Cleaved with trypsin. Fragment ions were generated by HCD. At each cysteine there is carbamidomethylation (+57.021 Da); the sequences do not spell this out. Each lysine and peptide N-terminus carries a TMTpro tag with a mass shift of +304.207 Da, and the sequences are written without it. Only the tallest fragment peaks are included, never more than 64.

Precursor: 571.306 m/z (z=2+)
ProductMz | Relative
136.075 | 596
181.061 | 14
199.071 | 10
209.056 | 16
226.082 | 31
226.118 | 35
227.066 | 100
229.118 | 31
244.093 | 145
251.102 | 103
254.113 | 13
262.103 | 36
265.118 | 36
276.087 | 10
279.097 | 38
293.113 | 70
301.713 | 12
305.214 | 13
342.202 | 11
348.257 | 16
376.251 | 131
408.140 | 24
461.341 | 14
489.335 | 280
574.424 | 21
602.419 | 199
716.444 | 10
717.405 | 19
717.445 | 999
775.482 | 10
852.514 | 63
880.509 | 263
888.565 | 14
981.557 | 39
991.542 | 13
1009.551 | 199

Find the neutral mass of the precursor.
1140.597 Da, where the mass equals 2 times (m/z − 1.00728).

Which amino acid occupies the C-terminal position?
Asparagine (N)

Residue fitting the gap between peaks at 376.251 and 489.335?
For a gap of 113.084, the match is leucine or isoleucine (L/I), with residue mass 113.084.

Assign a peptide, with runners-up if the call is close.
ALIDYEN
Conf.: near certain

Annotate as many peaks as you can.
717.45 -> b4; 136.08 -> Imm-Y; 489.34 -> b2; 880.51 -> b5; 1009.55 -> b6; 602.42 -> b3; 244.09 -> y2-H2O; 376.25 -> b1; 251.10 -> int(DY-CO); 293.11 -> int(YE); 852.51 -> a5; 981.56 -> a6; 279.10 -> int(DY); 262.10 -> y2; 265.12 -> int(YE-CO); 229.12 -> int(ID); 408.14 -> y3-NH3; 574.42 -> a3; 348.26 -> a1; 461.34 -> a2; 991.54 -> b6-H2O; 305.21 -> whole tag; 342.20 -> int(LID)

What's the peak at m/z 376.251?
The annotation at m/z 376.251 is b1, which stands for the first residue (A), charge 1+.